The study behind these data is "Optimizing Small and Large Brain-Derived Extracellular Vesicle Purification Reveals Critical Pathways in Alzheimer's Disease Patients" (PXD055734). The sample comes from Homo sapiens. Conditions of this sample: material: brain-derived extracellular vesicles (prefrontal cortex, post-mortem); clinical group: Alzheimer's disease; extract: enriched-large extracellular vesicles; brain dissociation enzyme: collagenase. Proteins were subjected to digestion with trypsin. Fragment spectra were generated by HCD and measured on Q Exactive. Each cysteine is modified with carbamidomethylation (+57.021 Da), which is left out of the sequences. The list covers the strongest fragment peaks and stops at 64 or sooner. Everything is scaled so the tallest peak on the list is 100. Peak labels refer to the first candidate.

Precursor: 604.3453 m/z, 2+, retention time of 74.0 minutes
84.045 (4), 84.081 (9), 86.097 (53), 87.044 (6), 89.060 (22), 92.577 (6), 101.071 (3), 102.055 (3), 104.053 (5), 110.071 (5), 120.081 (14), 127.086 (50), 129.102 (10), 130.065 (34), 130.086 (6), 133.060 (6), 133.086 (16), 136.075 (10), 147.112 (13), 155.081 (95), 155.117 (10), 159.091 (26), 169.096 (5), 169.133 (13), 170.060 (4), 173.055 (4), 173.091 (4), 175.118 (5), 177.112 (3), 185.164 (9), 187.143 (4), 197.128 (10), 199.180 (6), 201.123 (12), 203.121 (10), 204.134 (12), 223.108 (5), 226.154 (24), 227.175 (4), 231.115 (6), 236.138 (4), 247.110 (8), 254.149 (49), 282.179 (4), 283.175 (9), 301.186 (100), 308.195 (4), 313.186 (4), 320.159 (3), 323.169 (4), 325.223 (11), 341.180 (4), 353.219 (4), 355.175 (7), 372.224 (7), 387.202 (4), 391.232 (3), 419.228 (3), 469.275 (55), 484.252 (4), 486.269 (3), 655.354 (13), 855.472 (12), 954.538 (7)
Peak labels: 147.112 is y1, 204.134 is y2, 301.186 is y3, 372.224 is y4, 469.275 is y5, 655.354 is y6, 855.472 is y8, 954.538 is y9, 155.081 is b2, 254.149 is b3, 353.219 is b4, 129.102 is y1-H2O, 130.086 is y1-NH3, 283.175 is y3-H2O, 236.138 is b3-H2O, 127.086 is a2, 226.154 is a3, 325.223 is a4, 169.096 is int. PA, 169.133 is int. PV-CO, 197.128 is int. PV, 201.123 is int. SL, 323.169 is int. PAPG, 355.175 is int. WPA, 387.202 is int. SLW, 484.252 is int. SLWP, 486.269 is int. VSLW, 84.081 is immonium K-NH3, 86.097 is immonium L/I, 159.091 is immonium W
Proposed peptides:
1) GPVVSLWPAPGK 99%
Modified residues: none
Chemical formula: C58H90N14O14
Calculated monoisotopic mass: 1206.6761 Da
Precursor mass error: -0.0 ppm
Cleavages seen: 9 of 11
From protein: Glycerophosphocholine cholinephosphodiesterase ENPP6 (ENPP6, Q6UWR7)
Observed mass: 1206.676 Da
Order not fixed by the main ion series: G1-P2, S5-L6